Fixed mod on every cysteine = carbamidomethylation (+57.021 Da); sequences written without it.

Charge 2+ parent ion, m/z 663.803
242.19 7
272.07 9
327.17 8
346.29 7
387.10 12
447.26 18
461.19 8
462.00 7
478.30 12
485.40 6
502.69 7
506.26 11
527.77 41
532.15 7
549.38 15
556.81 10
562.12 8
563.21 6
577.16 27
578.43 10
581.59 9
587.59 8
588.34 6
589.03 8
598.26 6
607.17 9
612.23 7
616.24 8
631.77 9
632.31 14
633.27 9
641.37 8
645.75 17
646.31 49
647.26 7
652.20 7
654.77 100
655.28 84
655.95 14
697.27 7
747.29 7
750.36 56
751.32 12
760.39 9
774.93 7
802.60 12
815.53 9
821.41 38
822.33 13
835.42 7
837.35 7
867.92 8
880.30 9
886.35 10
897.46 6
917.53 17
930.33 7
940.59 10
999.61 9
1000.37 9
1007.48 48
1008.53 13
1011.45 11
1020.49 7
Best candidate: YGVWASTDTGNR
Certainty: 99%
Competing matches: none
Molecular formula: C57H83N17O20
Monoisotopic mass: 1325.6000 Da
Backbone bonds with an ion: 5 of 11
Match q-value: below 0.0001
Protein: YTH domain-containing protein (AB1Y20_004927, A0AB34IYG5)
Position in protein: 272-283
Measured neutral mass: 1325.591 Da
Matched peaks: y3 +GNR 346.29; y4 +T 447.26; y7 +STD 750.36; y8 +A 821.41; y9 +W 1007.48; b4 506.26; b5 +A 577.16; b8 +STD 880.30; b7-H2O 747.29; b10-H2O 1020.49; a4 478.30; a5 549.38; b6-H2O or y6-NH3 646.31; p-H2O^2 654.77; y7+i 751.32; y8+i 822.33; y9+i 1008.53

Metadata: The sample analysed here came from Prymnesium parvum. Proteins were subjected to digestion with trypsin. Which instrument and fragmentation? Orbitrap Fusion and CID. The fragment scans are low resolution (about ±0.5 m/z).